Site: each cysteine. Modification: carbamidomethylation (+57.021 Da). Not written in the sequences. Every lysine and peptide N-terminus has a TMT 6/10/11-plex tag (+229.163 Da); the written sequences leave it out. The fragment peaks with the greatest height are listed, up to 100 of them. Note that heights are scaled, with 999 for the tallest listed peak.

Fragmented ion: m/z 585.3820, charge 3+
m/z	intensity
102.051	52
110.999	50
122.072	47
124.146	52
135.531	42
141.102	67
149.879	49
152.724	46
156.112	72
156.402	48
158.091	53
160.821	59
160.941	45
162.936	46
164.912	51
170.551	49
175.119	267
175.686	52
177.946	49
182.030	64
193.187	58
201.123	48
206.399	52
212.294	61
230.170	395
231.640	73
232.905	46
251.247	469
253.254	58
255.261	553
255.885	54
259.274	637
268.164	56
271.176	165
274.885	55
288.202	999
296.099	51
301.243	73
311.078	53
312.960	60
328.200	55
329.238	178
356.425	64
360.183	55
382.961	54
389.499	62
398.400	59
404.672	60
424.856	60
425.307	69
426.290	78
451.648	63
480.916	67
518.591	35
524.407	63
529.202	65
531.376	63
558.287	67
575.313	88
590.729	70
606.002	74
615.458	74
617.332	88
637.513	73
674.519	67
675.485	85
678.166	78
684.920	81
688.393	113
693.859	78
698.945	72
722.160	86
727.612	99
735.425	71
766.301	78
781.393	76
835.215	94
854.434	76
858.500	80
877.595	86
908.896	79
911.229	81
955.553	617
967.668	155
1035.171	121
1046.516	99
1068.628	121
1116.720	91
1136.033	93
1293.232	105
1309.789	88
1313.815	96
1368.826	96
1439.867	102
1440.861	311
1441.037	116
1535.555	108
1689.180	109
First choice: VKLPAVLTADLR
Probability: 0.99
Modified residues: only the fixed ones
Chemical formula: C75[13C]8H146N18[15N]2O20
Monoisotopic mass: 1753.1231 Da
Precursor mass error: +0.6 ppm
Explained intensity: 32%
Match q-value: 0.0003
Source protein: Electron transfer flavoprotein subunit beta (MGAL_10B014513, A0A8B6FWX7)
Location: 268-279
Organism: Mytilus galloprovincialis
Measured neutral mass: 1753.124 Da
Peak annotations:
- y2, 288.202
- y9, 955.553
- cleaved tag, 230.170
- y1, 175.119
- b1, 329.238
- y2-NH3, 271.176
- b5, 967.668
- y10, 1068.628
- y6, 688.393
- y5, 575.313
- y8, 858.500
- a1, 301.243
- y5-NH3, 558.287
- PAV internal, 268.164
- y1-NH3, 158.091

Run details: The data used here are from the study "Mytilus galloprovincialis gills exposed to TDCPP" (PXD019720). Organism: Mytilus galloprovincialis. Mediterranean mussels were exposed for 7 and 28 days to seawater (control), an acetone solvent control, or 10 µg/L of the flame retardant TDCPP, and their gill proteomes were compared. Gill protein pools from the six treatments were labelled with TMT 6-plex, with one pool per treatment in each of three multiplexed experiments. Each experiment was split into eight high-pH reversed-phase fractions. Recorded for this sample: run type: fraction series; material: gills; mixed conditions: control, solvent control (acetone) and TDCPP 10 µg/L at 7 and 28 days; extract: high pH reversed-phase peptide fraction; fraction: fraction 8. Proteins were proteolysed with trypsin. Instrument of acquisition: LTQ Orbitrap Elite.